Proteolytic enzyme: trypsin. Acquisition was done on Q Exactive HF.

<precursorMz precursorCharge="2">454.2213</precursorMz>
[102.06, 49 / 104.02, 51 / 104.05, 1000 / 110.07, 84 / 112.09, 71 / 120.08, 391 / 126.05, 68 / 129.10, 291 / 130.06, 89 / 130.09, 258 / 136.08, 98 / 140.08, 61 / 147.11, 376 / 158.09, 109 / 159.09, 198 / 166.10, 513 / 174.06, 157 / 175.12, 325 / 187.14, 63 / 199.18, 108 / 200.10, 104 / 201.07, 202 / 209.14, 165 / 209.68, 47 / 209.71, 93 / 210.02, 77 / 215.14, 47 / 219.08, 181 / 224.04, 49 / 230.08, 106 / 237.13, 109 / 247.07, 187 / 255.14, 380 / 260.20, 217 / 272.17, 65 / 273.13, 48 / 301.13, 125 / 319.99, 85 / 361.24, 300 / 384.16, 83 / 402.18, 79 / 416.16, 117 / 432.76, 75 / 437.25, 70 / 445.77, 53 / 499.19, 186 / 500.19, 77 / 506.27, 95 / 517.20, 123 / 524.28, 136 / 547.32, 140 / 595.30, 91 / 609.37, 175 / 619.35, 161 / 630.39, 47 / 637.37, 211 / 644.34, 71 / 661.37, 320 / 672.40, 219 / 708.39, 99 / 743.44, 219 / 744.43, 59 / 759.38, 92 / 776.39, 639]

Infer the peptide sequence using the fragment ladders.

The precursor m/z of 454.2213 at charge 2+ translates to a neutral mass of 906.428 Da.

The y series is read from the C-terminus and starts from water plus a proton (19.018):
y1 147.11: +128.09 = K
y2 260.20: +113.09 = L/I
y3 361.24: +101.04 = T
y4 547.32: +186.08 = W
y5 661.37: +114.05 = N
y6 776.39: +115.02 = D
The last y ion falls 131.05 short of MH+, which corresponds to M

Match: MDNWTLK, calculated mass 906.427 Da. The ladders do not distinguish L from I.

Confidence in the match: confident
Ion assignments: 104.05 -> Imm-M, 776.39 -> y6, 147.11 -> y1, 661.37 -> y5, 361.24 -> y3, 129.10 -> y1-H2O, 130.09 -> y1-NH3, 260.20 -> y2, 159.09 -> Imm-W, 247.07 -> b2, 219.08 -> a2, 547.32 -> y4, 517.20 -> internal-DNWT, 416.16 -> internal-DNW, 402.18 -> internal-NWT, 644.34 -> y5-NH3